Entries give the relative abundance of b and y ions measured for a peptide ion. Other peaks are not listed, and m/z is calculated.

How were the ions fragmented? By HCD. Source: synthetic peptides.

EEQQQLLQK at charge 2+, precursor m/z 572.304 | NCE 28
- picco 147.113 int. 79 (y1+)
- picco 259.092 int. 23 (b2+)
- picco 275.171 int. 74 (y2+)
- picco 379.232 int. 5 (y6++)
- picco 387.151 int. 10 (b3+)
- picco 388.255 int. 100 (y3+)
- picco 443.261 int. 28 (y7++)
- picco 501.340 int. 85 (y4+)
- picco 507.783 int. 3 (y8++)
- picco 515.210 int. 5 (b4+)
- picco 629.398 int. 80 (y5+)
- picco 643.268 int. 7 (b5+)
- picco 756.352 int. 11 (b6+)
- picco 757.457 int. 80 (y6+)
- picco 885.515 int. 48 (y7+)
- picco 997.495 int. 3 (b8+)
- picco 1014.558 int. 2 (y8+)

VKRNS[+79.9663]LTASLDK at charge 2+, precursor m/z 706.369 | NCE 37
- picco 147.113 int. 77 (y1+)
- picco 262.140 int. 100 (y2+)
- picco 375.224 int. 22 (y3+)
- picco 462.256 int. 38 (y4+)
- picco 498.315 int. 11 (b4+)
- picco 533.293 int. 17 (y5+)
- picco 634.341 int. 11 (y6+)
- picco 747.425 int. 11 (y7+)
- picco 1150.598 int. 9 (b10+)

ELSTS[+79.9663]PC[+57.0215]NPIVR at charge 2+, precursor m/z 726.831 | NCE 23
- picco 175.119 int. 37 (y1+)
- picco 243.134 int. 15 (b2+)
- picco 274.187 int. 18 (y2+)
- picco 330.166 int. 6 (b3+)
- picco 428.229 int. 9 (y7++)
- picco 484.324 int. 89 (y4+)
- picco 511.728 int. 8 (y8++)
- picco 562.252 int. 29 (y9++)
- picco 598.367 int. 15 (y5+)
- picco 605.768 int. 100 (y10++)
- picco 662.310 int. 12 (y11++)
- picco 855.451 int. 100 (y7+)
- picco 969.338 int. 16 (b8+)
- picco 1022.449 int. 36 (y8+)
- picco 1123.497 int. 16 (y9+)
- picco 1210.529 int. 27 (y10+)

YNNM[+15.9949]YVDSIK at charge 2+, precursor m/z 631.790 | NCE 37
- picco 147.113 int. 92 (y1+)
- picco 260.197 int. 27 (y2+)
- picco 278.114 int. 79 (b2+)
- picco 347.229 int. 86 (y3+)
- picco 392.156 int. 22 (b3+)
- picco 436.215 int. 4 (y7++)
- picco 462.256 int. 100 (y4+)
- picco 539.192 int. 13 (b4+)
- picco 561.324 int. 80 (y5+)
- picco 724.388 int. 92 (y6+)
- picco 871.423 int. 23 (y7+)
- picco 985.466 int. 32 (y8+)
- picco 1099.509 int. 12 (y9+)

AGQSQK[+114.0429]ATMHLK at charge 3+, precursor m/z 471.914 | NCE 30
- picco 129.066 int. 43 (b2+)
- picco 147.113 int. 46 (y1+)
- picco 257.124 int. 15 (b3+)
- picco 260.197 int. 28 (y2+)
- picco 264.652 int. 7 (y4++)
- picco 344.156 int. 12 (b4+)
- picco 350.694 int. 12 (y6++)
- picco 397.256 int. 32 (y3+)
- picco 471.763 int. 47 (y7++)
- picco 528.296 int. 39 (y4+)
- picco 535.792 int. 11 (y8++)
- picco 579.308 int. 100 (y9++)
- picco 629.344 int. 67 (y5+)
- picco 643.338 int. 31 (y10++)
- picco 671.848 int. 77 (y11++)
- picco 700.381 int. 89 (y6+)
- picco 942.519 int. 31 (y7+)

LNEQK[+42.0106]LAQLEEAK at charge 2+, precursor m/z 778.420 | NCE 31
- picco 147.113 int. 11 (y1+)
- picco 218.150 int. 22 (y2+)
- picco 228.134 int. 40 (b2+)
- picco 347.193 int. 17 (y3+)
- picco 357.177 int. 27 (b3+)
- picco 476.235 int. 27 (y4+)
- picco 485.235 int. 9 (b4+)
- picco 536.306 int. 2 (y9++)
- picco 589.319 int. 35 (y5+)
- picco 600.335 int. 2 (y10++)
- picco 655.341 int. 21 (b5+)
- picco 717.378 int. 33 (y6+)
- picco 721.878 int. 2 (y12++)
- picco 768.425 int. 4 (b6+)
- picco 788.415 int. 100 (y7+)
- picco 839.462 int. 3 (b7+)
- picco 901.499 int. 98 (y8+)
- picco 967.521 int. 2 (b8+)
- picco 1071.604 int. 62 (y9+)
- picco 1199.663 int. 20 (y10+)
- picco 1328.706 int. 20 (y11+)
- picco 1442.749 int. 1 (y12+)

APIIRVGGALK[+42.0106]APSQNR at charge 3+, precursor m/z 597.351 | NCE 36
- picco 169.097 int. 8 (b2+)
- picco 175.119 int. 6 (y1+)
- picco 282.181 int. 2 (b3+)
- picco 289.162 int. 2 (y2+)
- picco 301.156 int. 21 (y5++)
- picco 336.675 int. 2 (y6++)
- picco 382.742 int. 2 (b8++)
- picco 417.220 int. 4 (y3+)
- picco 418.261 int. 1 (b9++)
- picco 504.252 int. 18 (y4+)
- picco 551.366 int. 4 (b5+)
- picco 559.856 int. 1 (b11++)
- picco 601.305 int. 100 (y5+)
- picco 650.435 int. 1 (b6+)
- picco 672.342 int. 46 (y6+)
- picco 698.394 int. 4 (y13++)
- picco 754.936 int. 15 (y14++)
- picco 764.478 int. 8 (b8+)
- picco 811.478 int. 25 (y15++)
- picco 835.515 int. 17 (b9+)
- picco 842.448 int. 15 (y7+)
- picco 860.005 int. 7 (y16++)
- picco 948.599 int. 15 (b10+)
- picco 955.532 int. 2 (y8+)
- picco 1118.704 int. 5 (b11+)
- picco 1140.612 int. 2 (y11+)
- picco 1189.742 int. 3 (b12+)
- picco 1239.680 int. 1 (y12+)

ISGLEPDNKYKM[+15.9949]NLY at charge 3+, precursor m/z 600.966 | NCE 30
- picco 182.081 int. 9 (y1+)
- picco 201.123 int. 33 (b2+)
- picco 258.145 int. 31 (b3+)
- picco 295.165 int. 3 (y2+)
- picco 371.229 int. 2 (b4+)
- picco 409.208 int. 2 (y3+)
- picco 500.271 int. 4 (b5+)
- picco 545.273 int. 9 (y8++)
- picco 556.244 int. 2 (y4+)
- picco 602.787 int. 4 (y9++)
- picco 651.313 int. 69 (y10++)
- picco 684.339 int. 8 (y5+)
- picco 715.835 int. 10 (y11++)
- picco 753.867 int. 13 (b13++)
- picco 772.377 int. 4 (y12++)
- picco 800.887 int. 48 (y13++)
- picco 844.403 int. 100 (y14++)
- picco 847.402 int. 7 (y6+)
- picco 975.497 int. 2 (y7+)
- picco 1089.540 int. 3 (y8+)
- picco 1204.567 int. 2 (y9+)
- picco 1301.620 int. 17 (y10+)

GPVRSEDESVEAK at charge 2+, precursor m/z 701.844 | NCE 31
- picco 147.113 int. 63 (y1+)
- picco 218.150 int. 96 (y2+)
- picco 347.193 int. 21 (y3+)
- picco 479.217 int. 8 (b9++)
- picco 533.293 int. 10 (y5+)
- picco 593.273 int. 9 (b11++)
- picco 626.326 int. 8 (b6+)
- picco 662.336 int. 23 (y6+)
- picco 741.353 int. 48 (b7+)
- picco 870.395 int. 23 (b8+)
- picco 957.427 int. 47 (b9+)
- picco 1056.496 int. 36 (b10+)
- picco 1185.538 int. 100 (b11+)
- picco 1256.575 int. 48 (b12+)

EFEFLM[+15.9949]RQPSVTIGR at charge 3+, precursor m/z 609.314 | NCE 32
- picco 175.119 int. 10 (y1+)
- picco 232.140 int. 9 (y2+)
- picco 277.118 int. 34 (b2+)
- picco 345.224 int. 10 (y3+)
- picco 365.216 int. 16 (y7++)
- picco 406.161 int. 9 (b3+)
- picco 429.246 int. 3 (y8++)
- picco 446.272 int. 53 (y4+)
- picco 485.229 int. 3 (b7++)
- picco 507.296 int. 38 (y9++)
- picco 545.341 int. 37 (y5+)
- picco 580.814 int. 74 (y10++)
- picco 632.373 int. 36 (y6+)
- picco 637.356 int. 74 (y11++)
- picco 710.890 int. 81 (y12++)
- picco 729.425 int. 100 (y7+)
- picco 775.411 int. 76 (y13++)
- picco 848.946 int. 7 (y14++)
- picco 857.484 int. 9 (y8+)
- picco 969.450 int. 3 (b7+)
- picco 1097.508 int. 3 (b8+)

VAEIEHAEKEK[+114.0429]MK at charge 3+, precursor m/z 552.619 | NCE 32
- picco 147.113 int. 4 (y1+)
- picco 171.113 int. 27 (b2+)
- picco 278.153 int. 6 (y2+)
- picco 300.155 int. 5 (b3+)
- picco 389.218 int. 1 (y5++)
- picco 489.258 int. 2 (y7++)
- picco 520.291 int. 7 (y3+)
- picco 557.787 int. 31 (y8++)
- picco 622.309 int. 18 (y9++)
- picco 649.334 int. 7 (y4+)
- picco 678.851 int. 30 (y10++)
- picco 679.341 int. 21 (b6+)
- picco 743.372 int. 64 (y11++)
- picco 750.378 int. 2 (b7+)
- picco 777.429 int. 8 (y5+)
- picco 778.891 int. 100 (y12++)
- picco 906.471 int. 9 (y6+)
- picco 977.508 int. 16 (y7+)
- picco 1114.567 int. 7 (y8+)
- picco 1243.610 int. 3 (y9+)

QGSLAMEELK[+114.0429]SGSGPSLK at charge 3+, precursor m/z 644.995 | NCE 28
- picco 147.113 int. 9 (y1+)
- picco 186.087 int. 5 (b2+)
- picco 260.197 int. 3 (y2+)
- picco 273.119 int. 3 (b3+)
- picco 347.229 int. 1 (y3+)
- picco 444.282 int. 6 (y4+)
- picco 457.241 int. 3 (b5+)
- picco 487.767 int. 22 (y9++)
- picco 501.303 int. 11 (y5+)
- picco 544.309 int. 13 (y10++)
- picco 588.335 int. 12 (y6+)
- picco 601.298 int. 12 (b10++)
- picco 608.830 int. 5 (y11++)
- picco 645.357 int. 82 (y7+)
- picco 673.352 int. 7 (y12++)
- picco 732.389 int. 100 (y8+)
- picco 738.872 int. 26 (y13++)
- picco 745.351 int. 4 (b14++)
- picco 774.390 int. 23 (y14++)
- picco 830.932 int. 4 (y15++)
- picco 846.366 int. 4 (b8+)
- picco 874.448 int. 5 (y16++)
- picco 902.959 int. 4 (y17++)
- picco 959.450 int. 7 (b9+)
- picco 974.527 int. 28 (y9+)
- picco 1087.611 int. 7 (y10+)
- picco 1216.653 int. 4 (y11+)
- picco 1345.696 int. 2 (y12+)

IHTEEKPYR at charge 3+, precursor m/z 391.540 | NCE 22
- picco 175.119 int. 3 (y1+)
- picco 218.121 int. 24 (y3++)
- picco 251.150 int. 32 (b2+)
- picco 282.169 int. 4 (y4++)
- picco 338.182 int. 11 (y2+)
- picco 346.690 int. 20 (y5++)
- picco 352.198 int. 5 (b3+)
- picco 369.693 int. 3 (b6++)
- picco 411.211 int. 2 (y6++)
- picco 418.219 int. 1 (b7++)
- picco 435.235 int. 67 (y3+)
- picco 461.735 int. 100 (y7++)
- picco 481.241 int. 12 (b4+)
- picco 530.265 int. 72 (y8++)
- picco 563.330 int. 3 (y4+)
- picco 610.283 int. 16 (b5+)
- picco 692.373 int. 4 (y5+)
- picco 738.378 int. 3 (b6+)
- picco 821.415 int. 1 (y6+)